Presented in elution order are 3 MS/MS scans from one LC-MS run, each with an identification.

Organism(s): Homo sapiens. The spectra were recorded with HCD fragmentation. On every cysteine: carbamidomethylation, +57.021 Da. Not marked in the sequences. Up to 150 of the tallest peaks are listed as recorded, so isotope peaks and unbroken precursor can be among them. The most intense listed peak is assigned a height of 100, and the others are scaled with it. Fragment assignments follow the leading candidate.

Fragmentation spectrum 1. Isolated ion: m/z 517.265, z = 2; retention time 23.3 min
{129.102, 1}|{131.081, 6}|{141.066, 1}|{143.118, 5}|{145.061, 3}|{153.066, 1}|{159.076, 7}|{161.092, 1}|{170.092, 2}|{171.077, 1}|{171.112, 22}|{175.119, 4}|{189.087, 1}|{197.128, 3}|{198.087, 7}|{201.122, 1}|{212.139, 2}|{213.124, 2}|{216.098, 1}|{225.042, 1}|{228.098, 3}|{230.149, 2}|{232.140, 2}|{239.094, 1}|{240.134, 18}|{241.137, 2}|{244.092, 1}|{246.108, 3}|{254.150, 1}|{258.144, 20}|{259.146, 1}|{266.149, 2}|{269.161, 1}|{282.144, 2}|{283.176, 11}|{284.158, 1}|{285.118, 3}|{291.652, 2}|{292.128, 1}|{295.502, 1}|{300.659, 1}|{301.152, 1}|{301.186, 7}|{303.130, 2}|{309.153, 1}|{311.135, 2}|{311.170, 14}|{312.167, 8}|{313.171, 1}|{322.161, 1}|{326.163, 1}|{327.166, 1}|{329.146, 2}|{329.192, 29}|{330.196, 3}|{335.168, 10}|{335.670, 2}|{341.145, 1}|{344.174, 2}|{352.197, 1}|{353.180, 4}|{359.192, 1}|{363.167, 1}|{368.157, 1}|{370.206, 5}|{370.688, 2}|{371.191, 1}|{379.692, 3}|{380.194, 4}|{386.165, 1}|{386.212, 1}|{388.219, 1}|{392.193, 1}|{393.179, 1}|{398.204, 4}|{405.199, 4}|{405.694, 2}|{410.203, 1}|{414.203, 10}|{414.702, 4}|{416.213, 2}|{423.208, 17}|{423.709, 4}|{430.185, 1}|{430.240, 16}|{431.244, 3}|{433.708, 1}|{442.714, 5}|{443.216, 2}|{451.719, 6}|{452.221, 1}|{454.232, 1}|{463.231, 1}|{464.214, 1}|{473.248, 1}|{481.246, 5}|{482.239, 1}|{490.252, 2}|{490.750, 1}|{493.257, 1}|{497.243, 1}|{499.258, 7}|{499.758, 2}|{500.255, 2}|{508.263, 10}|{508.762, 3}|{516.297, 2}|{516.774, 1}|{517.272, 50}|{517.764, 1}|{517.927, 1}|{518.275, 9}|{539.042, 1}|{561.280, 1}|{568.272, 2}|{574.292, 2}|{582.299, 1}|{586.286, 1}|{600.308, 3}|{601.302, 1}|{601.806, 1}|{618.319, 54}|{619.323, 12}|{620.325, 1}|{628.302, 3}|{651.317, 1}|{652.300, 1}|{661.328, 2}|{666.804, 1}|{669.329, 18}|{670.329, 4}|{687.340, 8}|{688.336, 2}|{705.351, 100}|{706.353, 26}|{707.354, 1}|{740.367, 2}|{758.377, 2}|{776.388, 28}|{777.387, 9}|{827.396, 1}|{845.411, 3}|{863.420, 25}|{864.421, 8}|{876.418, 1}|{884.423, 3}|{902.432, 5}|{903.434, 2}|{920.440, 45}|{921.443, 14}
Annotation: 131.081 int. SA-28; 141.066 int. SA-18; 143.118 a2; 145.061 int. GS; 159.076 int. SA; 161.092 int. ST-28; 171.077 int. ST-18; 171.112 b2; 175.119 y1; 189.087 int. ST; 198.087 int. GSA-18; 216.098 int. GSA; 228.098 int. SAS-18; 230.149 a3; 232.140 y2; 240.134 b3-18; 241.137 b3-18 iso1; 246.108 int. SAS; 258.144 b3; 259.146 b3 iso1; 300.659 y6-18^2; 301.152 y6-17^2; 303.130 int. GSAS; 311.170 b4-18; 312.167 y3-17; 313.171 y3-17 iso1; 329.192 y3; 330.196 y3 iso1; 344.174 y7-18^2; 353.180 y7^2; 379.692 y8-18^2; 388.219 a5; 398.204 b5-18; 416.213 b5; 423.208 y9-18^2; 423.709 y9-18^2 iso1; 430.240 y4; 431.244 y4 iso1; 451.719 y10-18^2; 452.221 y10-18^2 iso1; 508.263 prec-18^2; 508.762 prec-18^2 iso1; 586.286 b7-18; 600.308 y6-18; 618.319 y6; 619.323 y6 iso1; 620.325 y6 iso2; 758.377 y8-18; 776.388 y8; 777.387 y8 iso1; 845.411 y9-18; 863.420 y9; 864.421 y9 iso1; 902.432 y10-18; 903.434 y10-18 iso1; 920.440 y10; 921.443 y10 iso1
Peptide matches:
  LGSASTSTPGR (prob. 99%)

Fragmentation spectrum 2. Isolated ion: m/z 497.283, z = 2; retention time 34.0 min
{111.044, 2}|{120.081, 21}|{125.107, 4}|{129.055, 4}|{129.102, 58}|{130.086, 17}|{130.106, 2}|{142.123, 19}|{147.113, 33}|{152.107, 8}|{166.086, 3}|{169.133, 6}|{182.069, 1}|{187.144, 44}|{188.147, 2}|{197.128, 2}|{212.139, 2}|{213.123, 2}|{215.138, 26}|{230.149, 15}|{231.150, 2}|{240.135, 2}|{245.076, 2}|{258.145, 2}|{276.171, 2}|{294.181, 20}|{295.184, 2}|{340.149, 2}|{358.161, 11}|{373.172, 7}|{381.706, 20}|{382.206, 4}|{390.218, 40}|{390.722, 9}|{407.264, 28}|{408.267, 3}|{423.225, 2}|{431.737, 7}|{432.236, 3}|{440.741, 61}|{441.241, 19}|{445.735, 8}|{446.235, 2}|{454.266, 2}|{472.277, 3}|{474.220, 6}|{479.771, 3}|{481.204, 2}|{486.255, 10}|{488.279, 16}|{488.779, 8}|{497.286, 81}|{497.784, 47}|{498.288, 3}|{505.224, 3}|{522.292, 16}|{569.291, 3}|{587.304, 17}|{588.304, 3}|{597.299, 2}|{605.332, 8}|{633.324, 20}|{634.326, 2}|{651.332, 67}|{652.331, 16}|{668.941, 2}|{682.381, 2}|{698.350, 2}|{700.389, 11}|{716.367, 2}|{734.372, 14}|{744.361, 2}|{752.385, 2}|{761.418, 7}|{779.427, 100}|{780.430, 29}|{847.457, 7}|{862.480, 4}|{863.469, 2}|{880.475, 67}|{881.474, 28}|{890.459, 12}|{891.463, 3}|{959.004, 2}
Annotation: 120.081 immonium F; 129.102 y1-18; 130.086 y1-17; 130.106 y1-18 iso1; 147.113 y1; 187.144 a2; 188.147 a2 iso1; 197.128 b2-18; 212.139 int. TK-18; 215.138 b2; 230.149 int. TK; 231.150 int. TK iso1; 240.135 int. KE-18; 245.076 int. ED; 258.145 int. KE; 276.171 y2-18; 294.181 y2; 295.184 y2 iso1; 340.149 int. EDL-18; 358.161 int. EDL; 373.172 int. KED; 381.706 y6-17^2; 382.206 y6-17^2 iso1; 390.218 y6^2; 390.722 y6^2 iso1; 407.264 y3; 408.267 y3 iso1; 431.737 y7-18^2; 432.236 y7-18^2 iso1; 440.741 y7^2; 441.241 y7^2 iso1; 454.266 b4-18; 472.277 b4; 474.220 int. TKED; 486.255 int. KEDL; 488.279 prec-18^2; 488.779 prec-18^2 iso1; 497.286 prec^2; 497.784 prec^2 iso1; 498.288 prec^2 iso2; 522.292 y4; 569.291 b5-18; 587.304 b5; 588.304 b5 iso1; 633.324 y5-18; 634.326 y5-18 iso1; 651.332 y5; 652.331 y5 iso1; 682.381 b6-18; 700.389 b6; 761.418 y6-18; 779.427 y6; 780.430 y6 iso1; 847.457 b7; 880.475 y7; 881.474 y7 iso1
Peptide matches:
  LTKEDLFK (prob. 99%)

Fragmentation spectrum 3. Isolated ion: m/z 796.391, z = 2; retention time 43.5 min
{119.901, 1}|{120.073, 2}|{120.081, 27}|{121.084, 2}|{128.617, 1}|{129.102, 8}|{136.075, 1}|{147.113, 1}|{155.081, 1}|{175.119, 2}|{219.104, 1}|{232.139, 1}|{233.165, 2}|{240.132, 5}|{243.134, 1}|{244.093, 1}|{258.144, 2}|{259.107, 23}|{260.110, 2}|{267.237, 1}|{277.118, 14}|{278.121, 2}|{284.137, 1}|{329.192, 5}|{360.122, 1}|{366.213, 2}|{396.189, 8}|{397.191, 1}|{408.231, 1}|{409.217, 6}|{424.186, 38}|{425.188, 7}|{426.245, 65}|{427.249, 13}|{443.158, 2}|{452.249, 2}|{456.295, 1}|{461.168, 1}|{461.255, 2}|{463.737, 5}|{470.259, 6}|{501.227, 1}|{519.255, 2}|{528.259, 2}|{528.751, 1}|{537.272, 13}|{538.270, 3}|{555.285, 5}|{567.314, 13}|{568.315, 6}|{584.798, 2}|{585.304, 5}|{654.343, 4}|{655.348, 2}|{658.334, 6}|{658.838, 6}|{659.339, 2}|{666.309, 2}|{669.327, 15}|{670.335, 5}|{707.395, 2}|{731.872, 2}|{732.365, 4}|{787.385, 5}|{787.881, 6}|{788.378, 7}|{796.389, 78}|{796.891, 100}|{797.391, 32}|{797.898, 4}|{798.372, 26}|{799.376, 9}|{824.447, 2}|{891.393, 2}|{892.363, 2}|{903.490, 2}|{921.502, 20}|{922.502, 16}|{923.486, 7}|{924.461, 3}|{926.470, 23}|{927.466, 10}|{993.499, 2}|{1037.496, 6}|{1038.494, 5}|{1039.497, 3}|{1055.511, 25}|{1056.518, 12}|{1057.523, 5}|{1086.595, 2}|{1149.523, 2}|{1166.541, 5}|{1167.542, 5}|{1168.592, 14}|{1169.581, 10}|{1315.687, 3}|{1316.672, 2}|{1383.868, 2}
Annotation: 120.081 immonium F; 121.084 immonium F iso1; 155.081 int. PG; 175.119 y1; 232.139 y2; 240.132 int. EK-18; 243.134 int. LE; 244.093 int. EN; 258.144 int. EK; 259.107 b2-18; 260.110 b2-18 iso1; 277.118 b2; 278.121 b2 iso1; 329.192 y3; 396.189 a3; 397.191 a3 iso1; 409.217 y4-17; 424.186 b3; 425.188 b3 iso1; 426.245 y4; 427.249 y4 iso1; 463.737 y8^2; 501.227 int. EKEN; 519.255 b8^2; 528.259 y9^2; 537.272 b4; 538.270 b4 iso1; 555.285 y5; 584.798 y10^2; 658.334 y11^2; 658.838 y11^2 iso1; 659.339 y11^2 iso2; 666.309 b5; 669.327 y6; 670.335 y6 iso1; 731.872 y12^2; 787.385 prec-18^2; 787.881 prec-17^2; 788.378 prec-17^2 iso1; 796.389 prec^2; 796.891 prec^2 iso1; 797.391 prec^2 iso2; 797.898 prec^2 iso3; 798.372 y7; 799.376 y7 iso1; 926.470 y8; 927.466 y8 iso1; 1037.496 b8; 1038.494 b8 iso1; 1039.497 b8 iso2; 1055.511 y9; 1056.518 y9 iso1; 1057.523 y9 iso2; 1149.523 b9-17; 1166.541 b9; 1167.542 b9 iso1; 1168.592 y10
Peptide matches:
  [Acetyl]-SFFLEKENEPPGR (prob. 99%)